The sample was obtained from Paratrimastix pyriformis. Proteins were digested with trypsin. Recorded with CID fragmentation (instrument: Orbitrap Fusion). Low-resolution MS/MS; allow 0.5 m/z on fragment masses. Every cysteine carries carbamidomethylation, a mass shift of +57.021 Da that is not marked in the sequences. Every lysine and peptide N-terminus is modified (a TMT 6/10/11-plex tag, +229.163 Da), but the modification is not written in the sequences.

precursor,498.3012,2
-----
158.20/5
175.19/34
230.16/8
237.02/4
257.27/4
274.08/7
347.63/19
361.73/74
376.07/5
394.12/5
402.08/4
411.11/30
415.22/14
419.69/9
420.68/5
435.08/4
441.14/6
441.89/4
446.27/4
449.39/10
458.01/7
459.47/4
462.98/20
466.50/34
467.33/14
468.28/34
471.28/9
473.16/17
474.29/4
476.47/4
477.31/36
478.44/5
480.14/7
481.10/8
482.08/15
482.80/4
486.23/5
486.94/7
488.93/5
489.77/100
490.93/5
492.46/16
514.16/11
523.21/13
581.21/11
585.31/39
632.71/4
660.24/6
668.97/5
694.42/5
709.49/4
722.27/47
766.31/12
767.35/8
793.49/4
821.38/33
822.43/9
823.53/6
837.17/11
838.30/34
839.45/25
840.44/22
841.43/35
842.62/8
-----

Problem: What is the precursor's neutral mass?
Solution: 994.588 Da. Working: subtract the proton mass 1.00728 from the m/z, then multiply by 2.

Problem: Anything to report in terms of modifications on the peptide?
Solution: Nope.

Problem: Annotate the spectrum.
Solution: b(5)++ at 361.73, b(5) at 722.27, b(4) at 585.31, y(1) at 175.19, b(6) at 821.38, y(3) at 411.11, y(4) at 482.08, b(2) at 415.22, y(5) at 581.21, b(3) at 514.16, b(6) 13C at 822.43, y(2) at 274.08, a(3) at 486.23, y(3)-NH3 at 394.12

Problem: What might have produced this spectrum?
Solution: {"GQVAHVR": "99%"}

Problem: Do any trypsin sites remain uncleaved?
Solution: Zero missed sites.